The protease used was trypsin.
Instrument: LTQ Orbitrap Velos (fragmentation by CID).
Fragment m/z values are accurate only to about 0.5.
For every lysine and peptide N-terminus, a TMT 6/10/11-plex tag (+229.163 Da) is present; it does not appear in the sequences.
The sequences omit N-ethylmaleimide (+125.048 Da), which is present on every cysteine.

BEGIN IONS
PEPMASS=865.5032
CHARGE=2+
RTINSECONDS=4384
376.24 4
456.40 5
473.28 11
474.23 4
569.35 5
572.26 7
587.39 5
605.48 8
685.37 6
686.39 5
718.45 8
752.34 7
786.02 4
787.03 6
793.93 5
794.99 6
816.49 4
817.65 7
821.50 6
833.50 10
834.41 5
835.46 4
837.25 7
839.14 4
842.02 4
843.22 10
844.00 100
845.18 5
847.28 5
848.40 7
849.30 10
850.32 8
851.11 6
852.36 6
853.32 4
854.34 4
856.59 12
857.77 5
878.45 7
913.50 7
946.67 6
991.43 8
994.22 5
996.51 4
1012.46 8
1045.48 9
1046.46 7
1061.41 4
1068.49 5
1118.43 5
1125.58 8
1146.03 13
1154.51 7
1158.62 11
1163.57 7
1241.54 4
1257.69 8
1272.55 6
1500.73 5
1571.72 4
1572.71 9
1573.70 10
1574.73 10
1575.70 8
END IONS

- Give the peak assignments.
    376.24 y1 +K
  605.48 y3 +TQ
  718.45 y4 +L
  1045.48 y6 +CV
  1158.62 y7 +L
  1257.69 y8 +V
  473.28 b2 +NE
  572.26 b3 +V
  685.37 b4 +L
  913.50 b5 +C
  1012.46 b6 +V
  1125.58 b7 +L
  587.39 y3-H2O
  856.59 prec-H2O^2+
  474.23 b2 isotope
  1046.46 y6 isotope

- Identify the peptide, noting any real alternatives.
  NEVLCVLTQK (near certain, 99%)